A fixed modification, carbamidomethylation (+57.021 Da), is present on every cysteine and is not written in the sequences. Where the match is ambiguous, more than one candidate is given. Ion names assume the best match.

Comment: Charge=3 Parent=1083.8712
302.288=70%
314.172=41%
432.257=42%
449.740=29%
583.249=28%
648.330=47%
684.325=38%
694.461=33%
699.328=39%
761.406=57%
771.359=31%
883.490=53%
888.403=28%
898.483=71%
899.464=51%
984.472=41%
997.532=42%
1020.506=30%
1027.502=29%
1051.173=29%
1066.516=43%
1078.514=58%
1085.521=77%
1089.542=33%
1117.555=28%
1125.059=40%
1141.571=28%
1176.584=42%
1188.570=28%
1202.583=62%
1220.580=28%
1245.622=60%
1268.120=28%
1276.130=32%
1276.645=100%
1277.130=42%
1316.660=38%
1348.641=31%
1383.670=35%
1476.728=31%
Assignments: 432.257 -> y(4), 648.330 -> y(6), 761.406 -> y(7), 898.483 -> y(8), 449.740 -> y(8)(2+), 997.532 -> y(9), 1020.506 -> y(18)(2+), 1202.583 -> y(22)(2+), 1276.130 -> y(23)(2+), 699.328 -> b(7), 1176.584 -> b(22)(2+), 1316.660 -> y(24)-18(2+), 984.472 -> b(10)-18
Leading candidate: VAEGENVFGVAHIFASFNDTFVHITDLSGR - 90%
Modifications: none
Calculated monoisotopic mass: 3248.5891 Da
Share of listed intensity explained: 34%
Bonds covered: 8 of 29
Source protein: 40S ribosomal protein S14 (Esi_0035_0030, D7FYS4)
Location: 21-50
Neutral mass: 3248.592 Da
Residues the ladder does not order: V1-V7, G9-H12, I13-F21, T25-D26, L27-R30

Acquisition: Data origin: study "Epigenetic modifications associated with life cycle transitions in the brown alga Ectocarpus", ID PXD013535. Species sampled: Ectocarpus siliculosus. Experimental condition: strain: Ec32; material: histones from isolated nuclei; extract: acid-extracted histones, SDS-PAGE gel band, protease digest. enzyme=trypsin. Instrument = Q Exactive HF-X; fragmentation = HCD.